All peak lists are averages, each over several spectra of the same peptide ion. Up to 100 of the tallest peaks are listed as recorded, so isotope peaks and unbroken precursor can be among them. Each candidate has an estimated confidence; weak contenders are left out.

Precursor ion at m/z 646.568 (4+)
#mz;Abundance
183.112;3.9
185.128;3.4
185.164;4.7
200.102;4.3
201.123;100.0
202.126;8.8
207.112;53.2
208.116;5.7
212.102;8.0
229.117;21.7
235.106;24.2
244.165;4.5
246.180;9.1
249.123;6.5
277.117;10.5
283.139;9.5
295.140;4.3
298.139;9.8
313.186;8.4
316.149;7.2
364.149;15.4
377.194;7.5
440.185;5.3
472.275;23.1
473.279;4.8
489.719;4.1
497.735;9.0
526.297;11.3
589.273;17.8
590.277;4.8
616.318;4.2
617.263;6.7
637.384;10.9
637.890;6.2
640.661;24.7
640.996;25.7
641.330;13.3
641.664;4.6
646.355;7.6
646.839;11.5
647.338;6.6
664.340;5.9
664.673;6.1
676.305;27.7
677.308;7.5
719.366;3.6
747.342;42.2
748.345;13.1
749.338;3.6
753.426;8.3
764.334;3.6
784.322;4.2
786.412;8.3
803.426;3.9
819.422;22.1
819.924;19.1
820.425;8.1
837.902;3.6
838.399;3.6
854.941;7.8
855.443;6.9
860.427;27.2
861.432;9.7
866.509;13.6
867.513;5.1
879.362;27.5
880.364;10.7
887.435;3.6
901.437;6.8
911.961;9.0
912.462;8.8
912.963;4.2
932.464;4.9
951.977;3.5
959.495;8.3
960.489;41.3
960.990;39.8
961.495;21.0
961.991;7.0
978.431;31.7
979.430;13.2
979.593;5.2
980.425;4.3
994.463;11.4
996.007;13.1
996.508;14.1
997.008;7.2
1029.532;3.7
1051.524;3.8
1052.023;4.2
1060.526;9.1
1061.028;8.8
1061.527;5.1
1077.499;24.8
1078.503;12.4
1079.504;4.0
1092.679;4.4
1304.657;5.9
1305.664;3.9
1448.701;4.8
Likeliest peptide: DISFEAPN(deam)APHVFQKDWQPEVK
Confidence: almost certain, 99%
PTMs: deamidation on N8
Calculated monoisotopic mass: 2582.2442 Da
Share of listed intensity explained: 25%
Backbone bonds with an ion: 10 of 21
From protein: Protein-export protein SecB (secB, P0AG86)
Ions assigned:
a(2)	201.12
a(2) M+1	202.13
b(2)	229.12
y(2)	246.18
b(3)-H2O	298.14
b(3)	316.15
int. SFE	364.15
y(4)	472.28
y(4) M+1	473.28
y(6)	786.41
y(13)++	819.42
y(13)++ M+1	819.92
y(13)++ M+2	820.43
y(14)++	854.94
y(14)++ M+1	855.44
y(7)	901.44
y(16)-H2O++	951.98
y(8)	1029.53
y(10)	1304.66
y(10) M+1	1305.66

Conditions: This sample is of Escherichia coli origin. Fragmented using HCD.